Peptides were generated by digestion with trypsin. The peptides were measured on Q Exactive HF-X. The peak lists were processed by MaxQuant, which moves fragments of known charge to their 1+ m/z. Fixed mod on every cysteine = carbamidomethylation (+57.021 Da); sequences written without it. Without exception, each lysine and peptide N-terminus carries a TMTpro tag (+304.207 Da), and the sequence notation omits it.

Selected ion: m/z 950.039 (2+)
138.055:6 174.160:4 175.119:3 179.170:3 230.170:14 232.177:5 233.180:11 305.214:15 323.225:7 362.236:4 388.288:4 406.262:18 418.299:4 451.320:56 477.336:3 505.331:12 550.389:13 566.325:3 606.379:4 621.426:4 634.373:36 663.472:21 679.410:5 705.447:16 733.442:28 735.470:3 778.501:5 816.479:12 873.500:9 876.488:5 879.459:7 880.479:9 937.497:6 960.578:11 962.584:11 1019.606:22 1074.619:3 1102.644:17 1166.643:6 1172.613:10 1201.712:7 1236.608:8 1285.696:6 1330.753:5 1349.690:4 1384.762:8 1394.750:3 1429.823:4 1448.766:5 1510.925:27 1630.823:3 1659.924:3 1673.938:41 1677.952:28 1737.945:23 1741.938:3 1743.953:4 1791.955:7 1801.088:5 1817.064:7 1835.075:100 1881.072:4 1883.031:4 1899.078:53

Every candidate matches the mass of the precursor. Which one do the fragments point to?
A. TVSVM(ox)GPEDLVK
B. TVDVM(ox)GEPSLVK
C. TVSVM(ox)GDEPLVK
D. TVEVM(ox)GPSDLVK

It's D: TVEVM(ox)GPSDLVK. Count the b and y ions that match: 10 for A, 9 for B, 9 for C and 17 for D.

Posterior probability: 99%
Fragment assignments: 451.320 -> y1, 550.389 -> y2, 663.472 -> y3, 778.501 -> y4, 962.584 -> y6, 1019.606 -> y7, 1166.643 -> y8, 1394.750 -> y10, 406.262 -> b1, 505.331 -> b2, 634.373 -> b3, 733.442 -> b4, 880.479 -> b5, 937.497 -> b6, 1236.608 -> b9, 1349.690 -> b10, 1448.766 -> b11, 1102.644 -> y8-CH4SO, 1201.712 -> y9-CH4SO, 1330.753 -> y10-CH4SO, 1429.823 -> y11-CH4SO, 816.479 -> b5-CH4SO, 873.500 -> b6-CH4SO, 1172.613 -> b9-CH4SO, 1285.696 -> b10-CH4SO, 1384.762 -> b11-CH4SO, 477.336 -> a2, 606.379 -> a3, 705.447 -> a4, 1899.078 -> precursor, 305.214 -> intact tag